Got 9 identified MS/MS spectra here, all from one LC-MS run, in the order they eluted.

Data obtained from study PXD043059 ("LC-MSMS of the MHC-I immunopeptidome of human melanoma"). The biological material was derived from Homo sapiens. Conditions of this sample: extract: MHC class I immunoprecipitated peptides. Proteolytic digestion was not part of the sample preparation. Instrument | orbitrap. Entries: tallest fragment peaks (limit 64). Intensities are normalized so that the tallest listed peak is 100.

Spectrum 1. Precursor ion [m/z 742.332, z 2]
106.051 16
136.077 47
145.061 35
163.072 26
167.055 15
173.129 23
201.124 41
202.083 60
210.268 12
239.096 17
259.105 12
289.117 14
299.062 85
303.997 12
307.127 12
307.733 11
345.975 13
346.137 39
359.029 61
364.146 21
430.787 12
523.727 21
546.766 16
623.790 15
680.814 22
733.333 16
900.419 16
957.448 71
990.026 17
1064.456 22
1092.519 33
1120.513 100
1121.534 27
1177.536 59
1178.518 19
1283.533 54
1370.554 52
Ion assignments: 106.05: y1+ +S | 163.07: y2+ +G | 307.13: y4+ +SG | 364.15: y5+ +G | 1283.53: y17+ | 1370.55: y18+ +S | 201.12: b2+ +IS | 900.42: b12+ | 957.45: b13+ +G | 1120.51: b14+ +Y | 1177.54: b15+ +G | 145.06: y2-H2O+ | 202.08: y3-H2O+ | 289.12: y4-H2O+ | 346.14: y5-H2O+ | 623.79: b16-H2O++ | 173.13: a2+ | 1092.52: a14+ | 733.33: precursor-H2O++ | 259.11: SGGG internal | 136.08: Y immonium
Putative IDs:
- ISGGGSRGGGGGGYGSGGS 0.90
PTMs: none
Bonds covered: 8 of 18
Stretches of unproven order: G3-G12, S16-G17

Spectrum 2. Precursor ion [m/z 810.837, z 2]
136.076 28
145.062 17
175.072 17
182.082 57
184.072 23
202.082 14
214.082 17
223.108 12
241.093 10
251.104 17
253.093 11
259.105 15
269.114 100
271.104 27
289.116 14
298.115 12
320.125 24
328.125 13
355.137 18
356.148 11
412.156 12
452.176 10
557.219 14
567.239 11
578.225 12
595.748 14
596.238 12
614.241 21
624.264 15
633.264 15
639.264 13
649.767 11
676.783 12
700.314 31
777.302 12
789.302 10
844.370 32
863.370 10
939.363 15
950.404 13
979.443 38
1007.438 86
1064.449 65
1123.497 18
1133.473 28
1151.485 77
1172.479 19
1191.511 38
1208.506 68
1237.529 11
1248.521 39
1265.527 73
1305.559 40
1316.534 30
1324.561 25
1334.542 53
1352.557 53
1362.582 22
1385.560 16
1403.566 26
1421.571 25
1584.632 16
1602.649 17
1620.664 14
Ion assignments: 182.08: y1+ +Y | 269.11: y2+ +S | 356.15: y3+ +S | 557.22: y6+ +SGG | 614.24: y7+ +G | 777.30: y8+ +Y | 1191.51: y13+ | 1248.52: y14+ +G | 1305.56: y15+ +G | 1362.58: y16+ +G | 145.06: b2+ +GS | 202.08: b3+ +G | 259.11: b4+ +G | 700.31: b10+ | 844.37: b12+ +GS | 1007.44: b13+ +Y | 1064.45: b14+ +G | 1151.49: b15+ +S | 1208.51: b16+ +G | 1265.53: b17+ +G | 633.26: b17++ | 1352.56: b18+ +S | 676.78: b18++ | 251.10: y2-H2O+ | 452.18: y5-H2O+ | 596.24: y7-H2O+ | 184.07: b3-H2O+ | 241.09: b4-H2O+ | 298.12: b5-H2O+ | 355.14: b6-H2O+ | 412.16: b7-H2O+ | 1133.47: b15-H2O+ | 567.24: b15-H2O++ | 595.75: b16-H2O++ | 624.26: b17-H2O++ | 1334.54: b18-H2O+ | 1421.57: b19-H2O+ | 979.44: a13+ | 1123.50: a15+ | 1237.53: a17+ | 1324.56: a18+ | 1620.66: precursor+ | 175.07: SS internal | 289.12: SGGS internal | 136.08: Y immonium
Putative IDs:
- GSGGGGGGGRGSYGSGGSSY 0.99
PTMs: none
Bonds covered: 15 of 19
Stretches of unproven order: G1-S2, G8-R10, G11-S12

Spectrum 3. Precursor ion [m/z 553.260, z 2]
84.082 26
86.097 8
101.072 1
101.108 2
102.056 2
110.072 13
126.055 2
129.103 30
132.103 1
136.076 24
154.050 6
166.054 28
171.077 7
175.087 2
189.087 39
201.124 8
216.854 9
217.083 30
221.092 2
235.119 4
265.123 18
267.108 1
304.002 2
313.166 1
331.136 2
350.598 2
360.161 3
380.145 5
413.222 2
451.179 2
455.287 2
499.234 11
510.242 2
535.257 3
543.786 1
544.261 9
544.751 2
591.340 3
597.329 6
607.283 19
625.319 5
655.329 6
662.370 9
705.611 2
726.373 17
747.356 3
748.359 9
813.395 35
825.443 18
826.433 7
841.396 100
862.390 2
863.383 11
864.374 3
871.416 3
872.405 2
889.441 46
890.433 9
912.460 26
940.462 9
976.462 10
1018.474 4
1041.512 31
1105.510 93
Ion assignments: 166.05: y1+ +M(+15.99) | 265.12: y2+ +V | 499.23: y4+ +PH | 655.33: y5+ +R | 726.37: y6+ +A | 889.44: y7+ +Y | 1018.47: y8+ +E | 217.08: b2+ +SE | 380.15: b3+ +Y | 451.18: b4+ +A | 607.28: b5+ +R | 841.40: b7+ +PH | 940.46: b8+ +V | 201.12: y2-CH4SO+ | 591.34: y5-CH4SO+ | 662.37: y6-CH4SO+ | 872.41: y7-NH3+ | 189.09: a2+ | 544.26: precursor-H2O++ | 544.75: precursor-NH3++ | 1105.51: precursor+ | 235.12: PH internal | 102.06: E immonium | 110.07: H immonium | 136.08: Y immonium
Putative IDs:
- SEYARPHVM(+15.99) 0.99
PTMs: oxidation on M9
Bonds covered: 7 of 8
Stretches of unproven order: P6-H7

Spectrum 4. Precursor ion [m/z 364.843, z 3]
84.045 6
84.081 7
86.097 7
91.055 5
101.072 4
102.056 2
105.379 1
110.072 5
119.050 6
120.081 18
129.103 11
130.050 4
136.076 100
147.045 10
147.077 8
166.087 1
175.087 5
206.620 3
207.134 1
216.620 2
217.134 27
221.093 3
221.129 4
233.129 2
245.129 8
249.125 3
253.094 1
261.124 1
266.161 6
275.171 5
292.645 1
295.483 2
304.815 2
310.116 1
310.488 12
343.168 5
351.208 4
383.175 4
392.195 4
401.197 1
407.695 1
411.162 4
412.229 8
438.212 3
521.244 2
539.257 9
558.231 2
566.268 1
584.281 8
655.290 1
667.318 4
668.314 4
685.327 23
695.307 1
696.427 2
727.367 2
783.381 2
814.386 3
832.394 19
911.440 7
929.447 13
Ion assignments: 147.08: y1+ +Q | 275.17: y2+ +K | 412.23: y3+ +H | 206.62: y3++ | 584.28: y5+ +GD | 292.65: y5++ | 685.33: y6+ +T | 343.17: y6++ | 832.39: y7+ +F | 929.45: y8+ +P | 310.49: y8+++ | 261.12: b2+ +YP | 566.27: b5+ +FTG | 130.05: y1-NH3+ | 667.32: y6-H2O+ | 814.39: y7-H2O+ | 407.70: y7-H2O++ | 911.44: y8-H2O+ | 233.13: a2+ | 217.13: PF-CO internal | 221.13: FT-CO internal | 245.13: PF internal | 249.13: FT internal | 253.09: DH internal | 266.16: HK internal | 310.12: GDH internal | 411.16: TGDH internal | 438.21: GDHK internal | 655.29: PFTGDH internal | 84.05: Q-NH3 immonium | 84.08: K-NH3 immonium | 101.07: Q immonium | 110.07: H immonium | 120.08: F immonium | 136.08: Y immonium
Putative IDs:
- YPFTGDHKQ 0.99
PTMs: none
Bonds covered: 8 of 8
Stretches of unproven order: none

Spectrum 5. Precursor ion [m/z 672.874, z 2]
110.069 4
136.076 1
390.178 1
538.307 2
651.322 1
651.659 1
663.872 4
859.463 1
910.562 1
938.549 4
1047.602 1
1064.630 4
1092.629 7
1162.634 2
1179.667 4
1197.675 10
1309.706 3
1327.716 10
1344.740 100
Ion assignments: 390.18: y3+ +HSF | 1092.63: b9+ | 1179.67: b10+ +S | 938.55: b8-NH3+ | 538.31: b9-NH3++ | 1162.63: b10-NH3+ | 1064.63: a9+ | 663.87: precursor-H2O++ | 1344.74: precursor+ | 110.07: H immonium
Putative IDs:
- RLRSLESLHSF 0.90
PTMs: none
Bonds covered: 3 of 10
Stretches of unproven order: R1-L8

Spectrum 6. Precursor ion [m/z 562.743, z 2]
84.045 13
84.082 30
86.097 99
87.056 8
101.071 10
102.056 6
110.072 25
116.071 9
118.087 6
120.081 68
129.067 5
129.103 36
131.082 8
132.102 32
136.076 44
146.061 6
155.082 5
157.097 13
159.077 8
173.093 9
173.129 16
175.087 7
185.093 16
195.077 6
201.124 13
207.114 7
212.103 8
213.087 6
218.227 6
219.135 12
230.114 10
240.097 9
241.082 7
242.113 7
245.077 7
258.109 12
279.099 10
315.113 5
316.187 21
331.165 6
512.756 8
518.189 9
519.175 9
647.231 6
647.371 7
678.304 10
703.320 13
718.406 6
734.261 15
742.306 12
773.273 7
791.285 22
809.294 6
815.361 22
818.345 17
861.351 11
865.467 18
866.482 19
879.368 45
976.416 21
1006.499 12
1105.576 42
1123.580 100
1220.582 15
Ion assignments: 132.10: y1+ +I | 219.14: y2+ +S | 316.19: y3+ +P | 258.11: b2+ +QE | 809.29: b7+ | 201.12: y2-H2O+ | 240.10: b2-H2O+ | 241.08: b2-NH3+ | 518.19: b4-H2O+ | 519.18: b4-NH3+ | 647.23: b5-H2O+ | 734.26: b6-H2O+ | 791.29: b7-H2O+ | 101.07: a1+ | 230.11: a2+ | 242.11: SGP internal | 84.05: E-H2O immonium | 86.10: L/I immonium | 102.06: E immonium | 136.08: Y immonium
Putative IDs:
- QEYDESGPSI 0.90
PTMs: none
Bonds covered: 4 of 9
Stretches of unproven order: Q1-E2, Y3-G7

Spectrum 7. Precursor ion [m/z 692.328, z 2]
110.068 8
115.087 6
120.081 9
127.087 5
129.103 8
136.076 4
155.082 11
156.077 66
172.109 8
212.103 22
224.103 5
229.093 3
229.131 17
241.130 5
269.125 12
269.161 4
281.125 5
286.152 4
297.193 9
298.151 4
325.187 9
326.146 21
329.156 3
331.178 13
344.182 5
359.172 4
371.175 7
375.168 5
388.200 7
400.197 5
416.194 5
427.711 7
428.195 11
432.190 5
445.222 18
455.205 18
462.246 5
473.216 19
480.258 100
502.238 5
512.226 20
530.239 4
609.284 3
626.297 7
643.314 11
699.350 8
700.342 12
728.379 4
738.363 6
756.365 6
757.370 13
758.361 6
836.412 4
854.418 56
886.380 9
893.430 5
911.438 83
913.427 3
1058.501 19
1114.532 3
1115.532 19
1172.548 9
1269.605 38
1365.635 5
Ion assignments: 156.08: y1+ +H | 269.16: y2+ +I | 480.26: y5+ +PGG | 643.31: y6+ +Y | 700.34: y7+ +G | 757.37: y8+ +G | 854.42: y9+ +P | 427.71: y9++ | 911.44: y10+ +G | 1058.50: y11+ +F | 1115.53: y12+ +G | 1172.55: y13+ +G | 1269.61: y14+ +P | 212.10: b3+ +GGP | 269.13: b4+ +G | 326.15: b5+ +G | 473.22: b6+ +F | 530.24: b7+ +G | 455.21: b6-H2O+ | 512.23: b7-H2O+ | 609.28: b8-H2O+ | 886.38: b11-H2O+ | 241.13: a4+ | 298.15: a5+ | 445.22: a6+ | 502.24: a7+ | 127.09: GP-CO internal | 155.08: GP internal | 325.19: PGGI internal | 359.17: PGGF internal | 375.17: PGGY internal | 416.19: PGGFG internal | 120.08: F immonium | 136.08: Y immonium
Putative IDs:
- GGPGGFGPGGYPGGIH 0.99
PTMs: none
Bonds covered: 12 of 15
Stretches of unproven order: P12-G14

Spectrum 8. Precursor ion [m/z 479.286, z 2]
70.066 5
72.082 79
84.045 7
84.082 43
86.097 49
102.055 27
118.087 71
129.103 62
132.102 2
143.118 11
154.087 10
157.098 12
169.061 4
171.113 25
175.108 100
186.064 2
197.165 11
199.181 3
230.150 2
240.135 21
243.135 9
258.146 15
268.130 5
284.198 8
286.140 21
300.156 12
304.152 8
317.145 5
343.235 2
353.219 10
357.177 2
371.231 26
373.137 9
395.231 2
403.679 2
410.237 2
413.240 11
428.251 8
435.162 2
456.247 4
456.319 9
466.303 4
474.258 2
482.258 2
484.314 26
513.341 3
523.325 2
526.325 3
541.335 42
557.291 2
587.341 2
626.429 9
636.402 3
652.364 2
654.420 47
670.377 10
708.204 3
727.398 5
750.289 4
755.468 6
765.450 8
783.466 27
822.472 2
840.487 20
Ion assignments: 118.09: y1+ +V | 175.11: y2+ +G | 304.15: y3+ +E | 474.26: y5+ +GL | 587.34: y6+ +I | 258.15: b2+ +KE | 371.23: b3+ +I | 484.31: b4+ +I | 541.34: b5+ +G | 654.42: b6+ +L | 783.47: b7+ +E | 840.49: b8+ +G | 157.10: y2-H2O+ | 286.14: y3-H2O+ | 456.25: y5-H2O+ | 240.14: b2-H2O+ | 353.22: b3-H2O+ | 466.30: b4-H2O+ | 523.33: b5-H2O+ | 765.45: b7-H2O+ | 822.47: b8-H2O+ | 230.15: a2+ | 343.24: a3+ | 456.32: a4+ | 513.34: a5+ | 626.43: a6+ | 755.47: a7+ | 143.12: IG-CO internal | 171.11: IG internal | 243.14: EI internal | 284.20: IIG internal | 300.16: GLE internal | 357.18: GLEG internal | 413.24: EIIG internal | 72.08: V immonium | 84.05: E-H2O immonium | 84.08: K-NH3 immonium | 86.10: L/I immonium | 102.06: E immonium
Putative IDs:
- KEIIGLEGV 0.99
PTMs: none
Bonds covered: 7 of 8
Stretches of unproven order: K1-E2

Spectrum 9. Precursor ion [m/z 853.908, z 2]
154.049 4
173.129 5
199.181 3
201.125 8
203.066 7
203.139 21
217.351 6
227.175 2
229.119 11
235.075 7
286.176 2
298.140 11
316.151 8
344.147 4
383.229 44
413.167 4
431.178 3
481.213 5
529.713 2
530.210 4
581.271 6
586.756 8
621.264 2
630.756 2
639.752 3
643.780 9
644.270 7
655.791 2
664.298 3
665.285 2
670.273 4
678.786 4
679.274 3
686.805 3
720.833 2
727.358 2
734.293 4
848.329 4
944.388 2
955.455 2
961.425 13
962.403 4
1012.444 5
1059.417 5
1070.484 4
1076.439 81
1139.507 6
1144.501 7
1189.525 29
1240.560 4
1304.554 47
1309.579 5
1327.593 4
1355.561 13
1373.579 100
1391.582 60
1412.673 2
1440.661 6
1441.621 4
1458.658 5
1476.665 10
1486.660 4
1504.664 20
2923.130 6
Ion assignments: 203.14: y2+ +IA | 235.08: b2+ +SM(+15.99) | 734.29: b6+ | 848.33: b7+ +N | 961.43: b8+ +L | 481.21: b8++ | 1076.44: b9+ +D | 1189.53: b10+ +L | 1304.55: b11+ +D | 1391.58: b12+ +S | 1504.66: b13+ +I | 944.39: b8-NH3+ | 1012.44: b9-CH4SO+ | 1059.42: b9-NH3+ | 529.71: b9-H2O++ | 530.21: b9-NH3++ | 586.76: b10-NH3++ | 1240.56: b11-CH4SO+ | 643.78: b11-H2O++ | 644.27: b11-NH3++ | 1327.59: b12-CH4SO+ | 1373.58: b12-H2O+ | 1486.66: b13-H2O+ | 173.13: SI-CO internal | 199.18: II-CO internal | 201.13: SI internal | 203.07: DS internal | 227.18: II internal | 229.12: LD internal | 298.14: LDS-H2O internal | 316.15: LDS internal | 344.15: DLD internal | 431.18: DLDS internal
Putative IDs:
- SM(+15.99)DNNRNLDLDSIIA 0.99
PTMs: oxidation on M2
Bonds covered: 9 of 14
Stretches of unproven order: S1-M2, D3-R6, I14-A15